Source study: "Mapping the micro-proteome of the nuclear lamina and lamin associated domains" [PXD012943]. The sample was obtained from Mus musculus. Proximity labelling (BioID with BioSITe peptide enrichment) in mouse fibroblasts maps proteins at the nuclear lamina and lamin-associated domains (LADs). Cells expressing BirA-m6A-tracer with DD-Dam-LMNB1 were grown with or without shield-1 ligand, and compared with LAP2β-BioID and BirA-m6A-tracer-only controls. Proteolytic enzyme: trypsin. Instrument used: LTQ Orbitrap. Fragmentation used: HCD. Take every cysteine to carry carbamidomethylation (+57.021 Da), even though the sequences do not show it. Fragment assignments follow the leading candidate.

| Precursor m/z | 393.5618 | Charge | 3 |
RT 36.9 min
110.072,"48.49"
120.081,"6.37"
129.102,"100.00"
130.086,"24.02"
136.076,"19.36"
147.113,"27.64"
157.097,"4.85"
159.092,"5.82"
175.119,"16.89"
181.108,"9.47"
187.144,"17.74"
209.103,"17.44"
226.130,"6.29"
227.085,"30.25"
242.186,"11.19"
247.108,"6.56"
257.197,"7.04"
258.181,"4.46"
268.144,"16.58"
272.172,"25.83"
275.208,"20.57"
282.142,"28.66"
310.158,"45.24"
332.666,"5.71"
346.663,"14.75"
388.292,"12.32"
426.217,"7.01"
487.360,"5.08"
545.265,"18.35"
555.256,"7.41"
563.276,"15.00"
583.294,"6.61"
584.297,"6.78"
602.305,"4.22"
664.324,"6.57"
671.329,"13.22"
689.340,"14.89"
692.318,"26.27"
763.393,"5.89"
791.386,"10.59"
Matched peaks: 110.072 (immonium H); 129.102 (y1-H2O); 130.086 (y1-NH3); 147.113 (y1); 181.108 (a2); 209.103 (b2); 242.186 (internal LK); 257.197 (y2-H2O); 258.181 (y2-NH3); 275.208 (y2); 282.142 (b3++); 346.663 (b4++); 388.292 (y3); 426.217 (internal AK[Biotin]); 487.360 (y4); 545.265 (b3-H2O); 555.256 (internal AK[Biotin]E); 563.276 (b3); 583.294 (internal K[Biotin]EV); 664.324 (a4); 692.318 (b4); 763.393 (a5); 791.386 (b5)
Leading candidate: HAK[Biotin]EVLKK (prob. 90%)
Modifications: biotinylation on K3
Chemical formula: C53H91N15O13S
Share of listed intensity explained: 64%
Bonds covered: 6 of 7
From protein: Zinc finger CCCH domain-containing protein 18 (Zc3h18, Q0P678)
Residues: 303-310
Neutral mass: 1177.664 Da